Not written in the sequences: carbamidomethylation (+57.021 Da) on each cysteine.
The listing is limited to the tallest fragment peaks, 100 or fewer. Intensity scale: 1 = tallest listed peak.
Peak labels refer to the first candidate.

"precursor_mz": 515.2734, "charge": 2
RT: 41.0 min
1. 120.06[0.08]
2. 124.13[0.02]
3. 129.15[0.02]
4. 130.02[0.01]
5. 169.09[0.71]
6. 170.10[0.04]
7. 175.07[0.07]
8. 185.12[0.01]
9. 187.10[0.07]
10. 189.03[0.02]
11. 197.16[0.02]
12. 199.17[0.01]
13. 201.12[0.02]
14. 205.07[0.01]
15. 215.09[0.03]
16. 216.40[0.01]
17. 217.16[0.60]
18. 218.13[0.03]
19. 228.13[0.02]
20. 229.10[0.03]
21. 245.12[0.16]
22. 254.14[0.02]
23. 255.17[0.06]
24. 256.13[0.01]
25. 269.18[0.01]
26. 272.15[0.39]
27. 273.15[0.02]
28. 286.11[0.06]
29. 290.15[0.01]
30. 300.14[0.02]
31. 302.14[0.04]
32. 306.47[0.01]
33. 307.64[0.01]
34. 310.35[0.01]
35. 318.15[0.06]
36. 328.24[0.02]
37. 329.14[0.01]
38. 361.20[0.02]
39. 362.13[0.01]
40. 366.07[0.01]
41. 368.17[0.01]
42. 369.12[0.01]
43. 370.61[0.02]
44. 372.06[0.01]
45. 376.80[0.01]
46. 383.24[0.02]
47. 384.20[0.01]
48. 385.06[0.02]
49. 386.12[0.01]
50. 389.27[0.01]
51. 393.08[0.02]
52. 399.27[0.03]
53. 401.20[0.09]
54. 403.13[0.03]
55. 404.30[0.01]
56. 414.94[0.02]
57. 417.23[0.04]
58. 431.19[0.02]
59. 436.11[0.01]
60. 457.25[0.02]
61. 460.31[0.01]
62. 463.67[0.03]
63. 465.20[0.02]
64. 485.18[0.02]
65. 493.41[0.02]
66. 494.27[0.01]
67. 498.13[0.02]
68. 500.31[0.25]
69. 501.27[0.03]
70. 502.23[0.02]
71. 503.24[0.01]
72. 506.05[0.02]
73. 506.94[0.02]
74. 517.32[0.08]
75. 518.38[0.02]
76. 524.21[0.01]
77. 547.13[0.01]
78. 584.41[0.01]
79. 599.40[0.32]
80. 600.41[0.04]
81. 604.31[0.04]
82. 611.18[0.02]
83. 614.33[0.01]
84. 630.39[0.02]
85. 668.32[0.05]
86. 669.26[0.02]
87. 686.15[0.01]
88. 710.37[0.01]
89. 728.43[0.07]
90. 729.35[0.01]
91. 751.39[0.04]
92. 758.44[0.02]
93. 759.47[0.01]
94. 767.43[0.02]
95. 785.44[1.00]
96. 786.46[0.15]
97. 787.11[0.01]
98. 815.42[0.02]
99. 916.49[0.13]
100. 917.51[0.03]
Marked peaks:
m/z 785.44: y7
m/z 217.16: a2
m/z 272.15: y2
m/z 599.40: y5
m/z 500.31: y4
m/z 245.12: b2
m/z 786.46: y7 M+1
m/z 916.49: y8
m/z 401.20: y3
m/z 175.07: y1
m/z 728.43: y6
m/z 255.17: y2-NH3
m/z 600.41: y5 M+1
m/z 302.14: b3
m/z 501.27: y4 M+1
m/z 917.51: y8 M+1
m/z 431.19: b4
m/z 767.43: y7-H2O
m/z 300.14: y5²⁺
m/z 729.35: y6 M+1
Peptide: LMGEVVEPR (confidence 99%)
Modified residues: none; Elemental formula: C44H76N12O14S; Theoretical neutral mass: 1028.5325 Da; Mass error: -0.2 ppm; Backbone bonds with an ion: 8 of 8; From protein: DNA gyrase subunit B (gyrB, A0A147I3A0); Position in protein: 806-814; Precursor neutral mass: 1028.532 Da

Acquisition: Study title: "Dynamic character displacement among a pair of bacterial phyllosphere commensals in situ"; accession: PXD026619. Organisms in this study: Rhizobium sp. Leaf68 and Sphingomonas sp. Leaf257. The peptides come from proteins digested with trypsin. For these measurements the instrument was Orbitrap Fusion and fragmentation was done by HCD. Expect fragment mass errors of up to 0.5 m/z.